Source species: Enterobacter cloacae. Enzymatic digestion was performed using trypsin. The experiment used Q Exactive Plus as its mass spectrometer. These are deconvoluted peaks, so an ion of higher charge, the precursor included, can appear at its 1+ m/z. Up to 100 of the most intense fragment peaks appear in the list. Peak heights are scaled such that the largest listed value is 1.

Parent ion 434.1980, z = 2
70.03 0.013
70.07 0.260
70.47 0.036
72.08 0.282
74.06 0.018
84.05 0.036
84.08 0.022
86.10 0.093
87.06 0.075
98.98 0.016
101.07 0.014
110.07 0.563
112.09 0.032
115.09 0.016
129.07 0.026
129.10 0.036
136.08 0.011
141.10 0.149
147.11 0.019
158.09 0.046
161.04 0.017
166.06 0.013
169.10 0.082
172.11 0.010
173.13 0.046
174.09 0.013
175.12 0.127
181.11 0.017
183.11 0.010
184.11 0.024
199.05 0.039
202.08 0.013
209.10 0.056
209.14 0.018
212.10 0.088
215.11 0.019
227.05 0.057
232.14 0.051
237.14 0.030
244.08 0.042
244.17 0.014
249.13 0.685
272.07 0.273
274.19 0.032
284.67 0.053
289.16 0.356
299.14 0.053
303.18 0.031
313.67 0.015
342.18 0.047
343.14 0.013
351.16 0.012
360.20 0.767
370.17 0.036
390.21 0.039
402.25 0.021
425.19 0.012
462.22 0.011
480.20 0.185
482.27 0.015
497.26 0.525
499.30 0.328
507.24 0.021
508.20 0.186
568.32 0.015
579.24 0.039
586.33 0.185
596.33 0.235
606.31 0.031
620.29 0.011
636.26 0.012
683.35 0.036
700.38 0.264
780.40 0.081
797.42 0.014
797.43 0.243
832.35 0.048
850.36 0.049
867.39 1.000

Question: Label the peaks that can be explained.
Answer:
- 175.12: y_1
- 232.14: y_2
- 289.16: y_3
- 360.20: y_4
- 497.26: y_5
- 249.13: y_5^2+
- 596.33: y_6
- 272.07: b_2
- 508.20: b_4
- 579.24: b_5
- 636.26: b_6
- 158.09: y_1-17
- 215.11: y_2-17
- 244.08: a_2
- 480.20: a_4
- 425.19: precursor-18^2+
- 867.39: precursor
- 101.07: int. AG-28
- 129.07: int. AG
- 181.11: int. HA-28
- 209.10: int. HA
- 209.14: int. VH-28
- 237.14: int. VH
- 72.08: imm(V)
- 110.07: imm(H)
- 112.09: imm(R-17)

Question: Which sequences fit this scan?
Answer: C(+57.02)Q(-17.03)VHAGGR - 90%